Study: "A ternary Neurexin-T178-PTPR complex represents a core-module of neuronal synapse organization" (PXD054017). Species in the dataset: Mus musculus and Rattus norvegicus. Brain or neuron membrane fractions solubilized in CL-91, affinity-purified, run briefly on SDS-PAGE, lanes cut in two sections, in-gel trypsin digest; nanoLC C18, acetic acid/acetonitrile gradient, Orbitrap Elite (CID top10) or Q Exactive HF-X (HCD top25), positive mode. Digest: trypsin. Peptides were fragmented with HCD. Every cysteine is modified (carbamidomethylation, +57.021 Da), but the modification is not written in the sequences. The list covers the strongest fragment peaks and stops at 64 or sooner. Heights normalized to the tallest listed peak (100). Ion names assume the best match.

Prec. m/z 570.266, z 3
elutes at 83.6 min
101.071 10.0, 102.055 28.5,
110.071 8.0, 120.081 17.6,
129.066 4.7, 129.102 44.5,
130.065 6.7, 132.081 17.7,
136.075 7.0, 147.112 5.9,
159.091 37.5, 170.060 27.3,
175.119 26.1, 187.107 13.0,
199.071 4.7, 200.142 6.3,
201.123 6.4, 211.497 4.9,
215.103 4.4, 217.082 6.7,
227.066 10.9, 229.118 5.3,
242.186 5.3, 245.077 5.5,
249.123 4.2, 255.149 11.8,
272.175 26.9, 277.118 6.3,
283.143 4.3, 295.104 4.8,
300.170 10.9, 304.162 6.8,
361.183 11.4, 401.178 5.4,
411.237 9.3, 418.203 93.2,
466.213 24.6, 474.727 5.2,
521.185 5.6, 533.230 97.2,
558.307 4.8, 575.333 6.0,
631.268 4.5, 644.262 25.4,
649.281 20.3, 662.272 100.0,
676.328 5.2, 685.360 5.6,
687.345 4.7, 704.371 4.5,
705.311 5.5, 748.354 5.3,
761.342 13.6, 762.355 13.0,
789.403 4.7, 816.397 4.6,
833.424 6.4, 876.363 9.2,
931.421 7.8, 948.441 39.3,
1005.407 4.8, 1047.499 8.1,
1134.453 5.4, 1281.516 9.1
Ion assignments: 662.272 [y6], 533.230 [y5], 418.203 [y4], 948.441 [b7], 159.091 [imm(W)], 102.055 [imm(E)], 272.175 [a2], 175.119 [y1], 644.262 [y6-H2O], 466.213 [b7-NH3++], 120.081 [imm(F)], 761.342 [y7], 187.107 [DV-CO internal], 762.355 [y7 iso1], 361.183 [y3], 227.066 [ED-H2O internal], 300.170 [b2], 411.237 [b3-NH3], 876.363 [y8], 1281.516 [y11], 1047.499 [b8], 931.421 [b7-NH3], 304.162 [y2], 217.082 [ED-CO internal], 201.123 [VE-CO internal], 833.424 [b6], 277.118 [FE internal], 575.333 [b4], 521.185 [FEED internal], 705.311 [y12++], 245.077 [ED internal], 1134.453 [y10], 401.178 [y4-NH3], 242.186 [LK internal], 229.118 [VE internal], 474.727 [b7++], 558.307 [b4-NH3], 1005.407 [y9], 687.345 [b5-NH3], 816.397 [b6-NH3], 704.371 [b5], 215.103 [DV internal], 249.123 [FE-CO internal]
Best match: WLKFEEDVEDGGER (near certain)
Molecular formula: C75H109N19O27
Calculated mass: 1707.7740 Da
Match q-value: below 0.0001
Observed mass: 1707.776 Da
Residues the ladder does not order: W1-L2